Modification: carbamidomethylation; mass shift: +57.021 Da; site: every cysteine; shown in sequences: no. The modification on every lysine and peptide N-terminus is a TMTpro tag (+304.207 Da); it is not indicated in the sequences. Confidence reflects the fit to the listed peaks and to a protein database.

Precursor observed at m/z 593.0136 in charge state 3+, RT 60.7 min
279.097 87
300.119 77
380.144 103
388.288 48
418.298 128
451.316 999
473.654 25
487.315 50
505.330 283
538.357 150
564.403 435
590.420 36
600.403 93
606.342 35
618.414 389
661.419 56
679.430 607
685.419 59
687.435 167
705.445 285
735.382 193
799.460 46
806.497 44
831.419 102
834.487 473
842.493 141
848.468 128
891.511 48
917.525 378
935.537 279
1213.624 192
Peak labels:
451.316 → y1
564.403 → y2
679.430 → y3
842.493 → y4
418.298 → b1
505.330 → b2
618.414 → b3
705.445 → b4
834.487 → b5
935.537 → b6
1213.624 → b8
661.419 → y3-H2O
487.315 → b2-H2O
600.403 → b3-H2O
687.435 → b4-H2O
917.525 → b6-H2O
590.420 → a3
806.497 → a5
279.097 → internal-YD
380.144 → internal-TYD
Matches: {"LSISETYDLK": "firm, 99%"}
Calculated monoisotopic mass: 1776.0166 Da
Precursor error: +1.3 ppm
Intensity explained: 85%
Cleavages seen: 9 of 9
Source protein: Alpha-1-antiproteinase (SERPINA1, P34955)
Residues: 313-322
Protein's organism: Bos taurus
Order not fixed by the main ion series: none

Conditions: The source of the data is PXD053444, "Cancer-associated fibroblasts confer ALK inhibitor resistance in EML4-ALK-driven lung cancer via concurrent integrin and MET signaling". The sample under study is from Homo sapiens. Sample conditions: run type: fraction series; extract: whole proteome (no phospho-enrichment); tmt channels: vehicle (DMSO) or ALK inhibitor (AL1), monoculture or coculture with fibroblasts, 4 replicates each; fraction: 16. Digestion: trypsin. These spectra were measured on Q Exactive.